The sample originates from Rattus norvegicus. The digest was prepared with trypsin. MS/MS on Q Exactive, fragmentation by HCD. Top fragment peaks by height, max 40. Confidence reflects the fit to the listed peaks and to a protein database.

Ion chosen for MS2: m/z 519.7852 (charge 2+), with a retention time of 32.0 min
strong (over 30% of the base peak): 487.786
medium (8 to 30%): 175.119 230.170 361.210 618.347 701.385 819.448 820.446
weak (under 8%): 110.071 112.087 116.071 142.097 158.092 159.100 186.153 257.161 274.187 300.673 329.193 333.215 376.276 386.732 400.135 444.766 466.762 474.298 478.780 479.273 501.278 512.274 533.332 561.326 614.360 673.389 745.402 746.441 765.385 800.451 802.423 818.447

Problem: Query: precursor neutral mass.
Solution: The value is 1037.556 Da, the product of (m/z − 1.00728) and 2.

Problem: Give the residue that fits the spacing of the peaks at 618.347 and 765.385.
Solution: The match is methionine (M) with oxidation: gap 147.038, residue mass 147.035.

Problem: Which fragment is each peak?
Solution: y1 +R 175.119 | y2 +V 274.187 | b1 +(tmt)-M 361.210 | b2 +L 474.298 | b3 +S 561.326 | b4 +G 618.347 | b5 +M(ox) 765.385 | y1-NH3 158.092 | y2-NH3 257.161 | y5-CH4SO 501.278 | y6-CH4SO 614.360 | b5-CH4SO 701.385 | b6-CH4SO 800.451 | a1 333.215 | a3 533.332 | parent-CH4SO++ 487.786 | Imm-R-NH3 112.087 | tag ion 230.170

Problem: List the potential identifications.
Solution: (tmt)-MLSGM(ox)VR, secure, 99%

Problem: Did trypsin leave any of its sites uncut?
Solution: No missed cleavages.

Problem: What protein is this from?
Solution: Lysine--tRNA ligase (Kars1, Q5XIM7), residues 386 to 392; it is shared, with other genes numbering 1.